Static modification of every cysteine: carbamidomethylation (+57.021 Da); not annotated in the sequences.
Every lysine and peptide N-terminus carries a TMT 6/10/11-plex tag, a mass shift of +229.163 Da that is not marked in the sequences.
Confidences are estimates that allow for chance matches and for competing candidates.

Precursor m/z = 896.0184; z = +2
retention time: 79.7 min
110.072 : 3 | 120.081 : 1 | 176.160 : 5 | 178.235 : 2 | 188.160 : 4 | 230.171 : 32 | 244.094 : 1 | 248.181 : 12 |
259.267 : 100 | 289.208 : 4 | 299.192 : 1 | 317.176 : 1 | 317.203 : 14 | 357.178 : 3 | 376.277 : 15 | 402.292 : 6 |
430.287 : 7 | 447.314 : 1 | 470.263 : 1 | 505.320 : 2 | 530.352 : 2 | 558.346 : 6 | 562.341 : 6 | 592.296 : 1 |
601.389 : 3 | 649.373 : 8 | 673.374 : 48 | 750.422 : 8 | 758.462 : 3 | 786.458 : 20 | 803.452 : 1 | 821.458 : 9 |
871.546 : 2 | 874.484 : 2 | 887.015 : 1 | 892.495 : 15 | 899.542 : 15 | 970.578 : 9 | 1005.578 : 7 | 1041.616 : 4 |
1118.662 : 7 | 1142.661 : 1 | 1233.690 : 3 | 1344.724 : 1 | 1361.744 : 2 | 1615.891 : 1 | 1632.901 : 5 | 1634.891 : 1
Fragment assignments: tag ion (230.171) | int(QD) (244.094) | a1 (289.208) | b1 (317.203) | int(IQD) (357.178) | y1 (376.277) | a2 (402.292) | b2 (430.287) | int(IQDL) (470.263) | y2 (505.320) | a3 (530.352) | b3 (558.346) | y3 (562.341) | y4 (649.373) | b4 (673.374) | y5 (750.422) | a5 (758.462) | b5 (786.458) | y6-H2O (803.452) | y6 (821.458) | a6 (871.546) | y7-H2O (874.484) | parent-H2O 2+ (887.015) | y7 (892.495) | b6 (899.542) | b7 (970.578) | y8 (1005.578) | b8 (1041.616) | y9 (1118.662) | b9 (1142.661) | y10 (1233.690) | y11-NH3 (1344.724) | y11 (1361.744)
Peptide call: SIQDLIAATSGEK (99%)
PTMs: only the fixed ones | Chemical formula: C72[13C]8H137N17[15N]2O26 | Monoisotopic mass: 1790.0191 Da | Bonds covered: 12 of 12 | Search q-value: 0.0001 | From protein: Branched-chain amino acid permease BcaP (bcaP, O07576) | Protein's organism: Bacillus subtilis | Measured neutral mass: 1790.022 Da

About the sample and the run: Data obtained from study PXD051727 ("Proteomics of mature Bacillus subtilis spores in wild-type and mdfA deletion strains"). This sample is of Bacillus subtilis PY79 origin. The sample: strain: PY79; material: mature spores; extract: high pH reversed-phase peptide fraction; fraction: 6. Proteins were subjected to digestion with trypsin. The spectra were recorded on Orbitrap Fusion.